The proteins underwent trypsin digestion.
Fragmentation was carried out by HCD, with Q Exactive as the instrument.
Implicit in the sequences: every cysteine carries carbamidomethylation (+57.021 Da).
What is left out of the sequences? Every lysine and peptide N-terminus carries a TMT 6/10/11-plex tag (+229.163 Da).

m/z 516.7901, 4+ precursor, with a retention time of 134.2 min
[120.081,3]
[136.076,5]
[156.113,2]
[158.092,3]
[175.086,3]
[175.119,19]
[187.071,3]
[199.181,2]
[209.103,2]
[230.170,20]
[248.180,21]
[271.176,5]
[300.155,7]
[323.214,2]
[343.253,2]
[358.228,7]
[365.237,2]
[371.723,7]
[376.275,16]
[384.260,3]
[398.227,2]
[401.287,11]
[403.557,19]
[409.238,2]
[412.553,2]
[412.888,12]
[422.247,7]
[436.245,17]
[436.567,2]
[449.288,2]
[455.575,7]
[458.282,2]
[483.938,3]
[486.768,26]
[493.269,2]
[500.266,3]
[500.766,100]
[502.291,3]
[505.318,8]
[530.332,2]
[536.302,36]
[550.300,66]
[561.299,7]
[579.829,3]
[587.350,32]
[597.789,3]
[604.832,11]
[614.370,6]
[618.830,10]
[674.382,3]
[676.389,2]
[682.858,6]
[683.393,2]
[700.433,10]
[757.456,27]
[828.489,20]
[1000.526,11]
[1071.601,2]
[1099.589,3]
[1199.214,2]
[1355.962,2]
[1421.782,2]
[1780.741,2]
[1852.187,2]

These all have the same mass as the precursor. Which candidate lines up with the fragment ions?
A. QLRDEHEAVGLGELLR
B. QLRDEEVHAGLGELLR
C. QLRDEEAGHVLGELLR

B = QLRDEEVHAGLGELLR. Compare the matched b and y ions: 13 for A, 20 for B and 13 for C.

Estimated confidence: secure, 99%
Annotation: 158.092 y1-NH3; 175.119 y1; 187.071 int(GE); 209.103 int(HA); 230.170 cleaved tag; 271.176 y2-NH3; 300.155 int(LGE); 358.228 b1; 371.723 b4++; 384.260 y3-NH3; 401.287 y3; 412.888 b8+++; 436.245 b5++; 436.567 b9+++; 455.575 b10+++; 493.269 b11+++; 500.766 b6++; 530.332 y4; 550.300 b7++; 587.350 y5; 618.830 b8++; 682.858 b10++; 700.433 y6; 757.456 y7; 828.489 y8; 1000.526 b6; 1071.601 a7; 1099.589 b7